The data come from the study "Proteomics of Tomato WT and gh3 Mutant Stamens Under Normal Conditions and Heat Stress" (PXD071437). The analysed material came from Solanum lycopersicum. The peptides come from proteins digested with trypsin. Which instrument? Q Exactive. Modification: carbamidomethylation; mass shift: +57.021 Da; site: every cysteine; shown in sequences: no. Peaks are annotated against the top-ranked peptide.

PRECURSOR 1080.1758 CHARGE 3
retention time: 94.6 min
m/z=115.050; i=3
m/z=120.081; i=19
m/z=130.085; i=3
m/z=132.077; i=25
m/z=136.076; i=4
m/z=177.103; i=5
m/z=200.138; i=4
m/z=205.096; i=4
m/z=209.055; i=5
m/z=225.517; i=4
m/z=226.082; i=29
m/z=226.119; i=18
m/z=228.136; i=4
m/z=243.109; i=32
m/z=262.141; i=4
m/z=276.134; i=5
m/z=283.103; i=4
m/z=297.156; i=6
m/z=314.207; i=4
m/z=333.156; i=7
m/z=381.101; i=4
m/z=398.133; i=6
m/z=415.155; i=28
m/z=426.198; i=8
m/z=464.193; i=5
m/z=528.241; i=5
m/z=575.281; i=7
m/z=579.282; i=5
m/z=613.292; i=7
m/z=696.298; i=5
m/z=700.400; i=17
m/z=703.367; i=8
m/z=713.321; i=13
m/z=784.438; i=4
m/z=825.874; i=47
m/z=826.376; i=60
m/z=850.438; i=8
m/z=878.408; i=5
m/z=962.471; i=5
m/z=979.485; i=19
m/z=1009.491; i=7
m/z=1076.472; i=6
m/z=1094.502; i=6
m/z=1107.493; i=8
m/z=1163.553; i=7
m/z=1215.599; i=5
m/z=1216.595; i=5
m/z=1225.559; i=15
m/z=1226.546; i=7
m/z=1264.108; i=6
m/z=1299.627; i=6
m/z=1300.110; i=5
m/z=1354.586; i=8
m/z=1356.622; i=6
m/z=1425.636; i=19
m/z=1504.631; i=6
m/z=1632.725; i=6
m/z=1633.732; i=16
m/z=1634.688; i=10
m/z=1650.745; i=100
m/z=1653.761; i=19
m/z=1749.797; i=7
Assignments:
  262.141 y2
  575.281 y5
  703.367 y6
  850.438 y7
  979.485 y8
  1094.502 y9
  1225.559 y10
  1354.586 y11
  1425.636 y12
  1650.745 y14
  825.874 y14^2
  1749.797 y15
  1163.553 y20^2
  243.109 b2
  415.155 b4
  528.241 b5
  713.321 b7
  130.085 y1-NH3
  962.471 y8-NH3
  1632.725 y14-H2O
  1633.732 y14-NH3
  226.082 b2-NH3
  283.103 b3-NH3
  398.133 b4-NH3
  696.298 b7-NH3
  1009.491 b10-NH3
  177.103 internal GF-CO
  200.138 internal IN-CO
  205.096 internal GF
  226.119 internal PQ
  228.136 internal IN
  276.134 internal FQ
  297.156 internal PQA
  314.207 internal SLL
  333.156 internal GFQ
  426.198 internal PQAE
  464.193 internal MGFQ
  120.081 F immonium
  826.376 y14^2 isotope
Peptide candidates: {"NQGDINASLLMGFQVPQAEMDEFKNQADK": "very high, 99%"}
Bond coverage: 16 of 28 | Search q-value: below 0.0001 | Order not shown by the fragments: N1-Q2, G3-D4, N6-A7, S8-L9, L10-Q14, P16-Q17, N25-A27, D28-K29